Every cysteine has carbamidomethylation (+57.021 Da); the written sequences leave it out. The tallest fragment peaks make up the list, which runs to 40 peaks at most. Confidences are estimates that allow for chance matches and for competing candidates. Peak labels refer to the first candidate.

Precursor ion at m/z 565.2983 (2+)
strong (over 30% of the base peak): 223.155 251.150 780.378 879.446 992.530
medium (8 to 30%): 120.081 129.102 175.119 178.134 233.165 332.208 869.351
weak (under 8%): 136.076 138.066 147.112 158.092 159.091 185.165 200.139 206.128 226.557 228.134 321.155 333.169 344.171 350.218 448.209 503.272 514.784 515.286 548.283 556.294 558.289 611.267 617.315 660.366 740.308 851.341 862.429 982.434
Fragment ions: 879.446 is y7+, 223.155 is a2+, 251.150 is b2+, 992.530 is y8+, 780.378 is y6+, 175.119 is y1+, 332.208 is b3-H2O+, 350.218 is b3+, 617.315 is y5+, 136.076 is immonium Y, 344.171 is y2-NH3+, 159.091 is immonium W, 503.272 is y4+, 158.092 is y1-NH3+, 556.294 is parent-H2O++
Matches:
1. HLVYNAAWR: firm, 99%
Modified residues: none; Formula: C53H76N16O12; Bond coverage: 6 of 8; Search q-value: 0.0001; Organism: Fervidobacterium pennivorans; Neutral mass: 1128.582 Da

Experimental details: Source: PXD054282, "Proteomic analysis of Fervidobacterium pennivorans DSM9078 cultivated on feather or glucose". Sample source (organism): Fervidobacterium pennivorans DSM 9078. The sample: strain: DSM 9078; genome: CP003260. Digestion was done with trypsin. Instrument | Orbitrap Exploris 480.